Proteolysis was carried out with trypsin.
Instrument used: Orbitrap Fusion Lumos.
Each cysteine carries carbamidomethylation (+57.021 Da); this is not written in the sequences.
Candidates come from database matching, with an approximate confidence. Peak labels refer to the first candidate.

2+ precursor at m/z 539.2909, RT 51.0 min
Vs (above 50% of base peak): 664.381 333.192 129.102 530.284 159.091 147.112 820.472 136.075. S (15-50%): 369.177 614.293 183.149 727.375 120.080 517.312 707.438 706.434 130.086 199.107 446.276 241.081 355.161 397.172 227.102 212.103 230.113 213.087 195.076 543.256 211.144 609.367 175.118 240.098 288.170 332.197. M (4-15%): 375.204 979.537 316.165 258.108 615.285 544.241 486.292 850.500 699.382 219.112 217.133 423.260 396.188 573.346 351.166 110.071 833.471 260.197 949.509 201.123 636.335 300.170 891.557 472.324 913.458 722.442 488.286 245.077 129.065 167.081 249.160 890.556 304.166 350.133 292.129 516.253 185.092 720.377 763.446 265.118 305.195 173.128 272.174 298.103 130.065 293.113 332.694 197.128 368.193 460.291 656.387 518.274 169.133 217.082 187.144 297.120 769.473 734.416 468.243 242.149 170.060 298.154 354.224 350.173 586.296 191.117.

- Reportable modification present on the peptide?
  None.

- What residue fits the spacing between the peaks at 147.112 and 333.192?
  Delta = 186.080; match: tryptophan (W) (residue mass 186.079).

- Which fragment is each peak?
  120.080 [immonium F], 129.102 [y1-H2O+], 130.086 [y1-NH3+], 147.112 [y1+], 159.091 [immonium W], 191.117 [int FA-CO], 219.112 [int FA], 230.113 [a2+], 240.098 [b2-H2O+], 241.081 [b2-NH3+], 258.108 [b2+], 272.174 [int LW-CO], 297.120 [b3-H2O+], 298.103 [b3-NH3+], 300.170 [int LW], 304.166 [int GVF], 316.165 [y2-NH3+], 332.197 [int FAL], 332.694 [y5++], 333.192 [y2+], 375.204 [int GVFA], 396.188 [b4-H2O+], 397.172 [b4-NH3+], 446.276 [y3+], 517.312 [y4+], 518.274 [int FALW], 530.284 [precursor-H2O++], 543.256 [b5-H2O+], 544.241 [b5-NH3+], 614.293 [b6-H2O+], 664.381 [y5+], 727.375 [b7-H2O+], 763.446 [y6+], 820.472 [y7+], 913.458 [b8-H2O+], 949.509 [y8+]

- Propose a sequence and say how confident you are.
  * QEGVFALWK [very strong]

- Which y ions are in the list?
  y1, y2, y3, y4, y5, y6, y7 and y8.

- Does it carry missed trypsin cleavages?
  Zero.

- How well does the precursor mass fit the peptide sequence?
  By calculation the m/z is 539.2900, which means an error of +1.6 ppm.

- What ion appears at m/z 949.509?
  m/z 949.509: y8+, the last 8 residues (EGVFALWK), charge 1+.